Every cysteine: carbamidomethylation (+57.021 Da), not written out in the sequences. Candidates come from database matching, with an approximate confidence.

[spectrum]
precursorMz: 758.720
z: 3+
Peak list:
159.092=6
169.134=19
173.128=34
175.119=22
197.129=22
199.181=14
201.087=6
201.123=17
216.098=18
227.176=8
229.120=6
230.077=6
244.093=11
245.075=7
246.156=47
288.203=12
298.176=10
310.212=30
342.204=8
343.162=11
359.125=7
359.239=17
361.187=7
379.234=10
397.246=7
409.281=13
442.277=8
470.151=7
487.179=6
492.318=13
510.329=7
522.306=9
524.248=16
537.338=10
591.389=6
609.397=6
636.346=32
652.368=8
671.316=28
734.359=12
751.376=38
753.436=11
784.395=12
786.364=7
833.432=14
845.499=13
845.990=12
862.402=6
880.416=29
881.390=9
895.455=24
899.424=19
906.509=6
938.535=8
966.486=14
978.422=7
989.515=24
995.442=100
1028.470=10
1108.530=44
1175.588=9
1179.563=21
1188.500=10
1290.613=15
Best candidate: SLPVLVQDNEALDEDNYLAR
Est. probability: 90%
Mods: none
Calculated mass: 2273.1176 Da
Intensity explained: 65%
Cleavages seen: 15 of 19
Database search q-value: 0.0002
Organism: Verticillium dahliae
Fragment matches:
  169.134 int(PV-CO)
  173.128 a2
  175.119 y1
  197.129 int(PV)
  201.087 int(EA)
  201.123 b2
  216.098 int(QD-CO)
  229.120 int(LD)
  230.077 int(DN)
  244.093 int(QD)
  245.075 int(DE)
  246.156 y2
  298.176 b3
  310.212 int(LPV)
  343.162 int(VQD)
  359.239 y3
  379.234 b4-H2O
  397.246 b4
  409.281 int(PVLV)
  487.179 int(QDNE)
  492.318 b5-H2O
  510.329 b5
  522.306 y4
  537.338 int(PVLVQ)
  591.389 b6-H2O
  609.397 b6
  636.346 y5
  652.368 int(PVLVQD)
  751.376 y6
  862.402 y7-H2O
  880.416 y7
  978.422 y8-NH3
  995.442 y8
  1108.530 y9
  1179.563 y10

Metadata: Sample species: Verticillium dahliae JR2. Experimental condition: strain: JR2; material: mycelium; medium: simulated xylem medium; time: 2 days; extract: GFP pull-down eluate. Proteins were proteolysed with trypsin. Instrument of acquisition: Q Exactive HF. Where isotope peaks gave a fragment's charge, it was converted to its singly charged m/z.